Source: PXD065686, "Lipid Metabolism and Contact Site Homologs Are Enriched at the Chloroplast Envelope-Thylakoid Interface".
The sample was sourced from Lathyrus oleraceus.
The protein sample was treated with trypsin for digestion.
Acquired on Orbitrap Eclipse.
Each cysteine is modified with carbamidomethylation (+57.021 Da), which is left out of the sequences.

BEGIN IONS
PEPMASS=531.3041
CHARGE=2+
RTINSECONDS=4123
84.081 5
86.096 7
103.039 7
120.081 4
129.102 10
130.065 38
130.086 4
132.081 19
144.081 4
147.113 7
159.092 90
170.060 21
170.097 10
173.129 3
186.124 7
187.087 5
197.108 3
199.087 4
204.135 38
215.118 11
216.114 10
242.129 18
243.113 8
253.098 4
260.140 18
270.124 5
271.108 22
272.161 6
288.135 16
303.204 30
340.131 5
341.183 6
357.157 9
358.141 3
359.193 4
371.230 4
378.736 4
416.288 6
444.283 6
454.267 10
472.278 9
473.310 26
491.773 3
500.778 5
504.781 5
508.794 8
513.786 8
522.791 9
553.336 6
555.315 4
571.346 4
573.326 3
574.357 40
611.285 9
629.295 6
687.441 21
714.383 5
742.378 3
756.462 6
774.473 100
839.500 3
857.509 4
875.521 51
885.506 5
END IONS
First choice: WTSLTGLVGK
Certainty: firm
Other contenders: none
PTMs: none
Molecular formula: C49H80N12O14
Precursor mass error: +1.8 ppm
Explained intensity: 63%
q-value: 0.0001
Protein: Maintenance of Photosystem II under High light 2 C-terminal domain-containing protein (KIW84_041312, A0A9D4X9L1)
Location: 202-211
Order not fixed by the main ion series: none
Marked peaks: imm K-NH3 (84.08); imm L/I (86.10); y1-H2O (129.10); y1-NH3 (130.09); y1 (147.11); imm W (159.09); y2-H2O (186.12); y2 (204.14); a2 (260.14); b2-H2O (270.12); int(LTG) (272.16); b2 (288.14); y3 (303.20); b3-H2O (357.16); int(SLTG) (359.19); int(TGLV) (371.23); y8-H2O(2+) (378.74); y4 (416.29); y5 (473.31); p-NH3(2+) (522.79); y6 (574.36); y7 (687.44); y8-H2O (756.46); y8 (774.47); y9-H2O (857.51); y9 (875.52)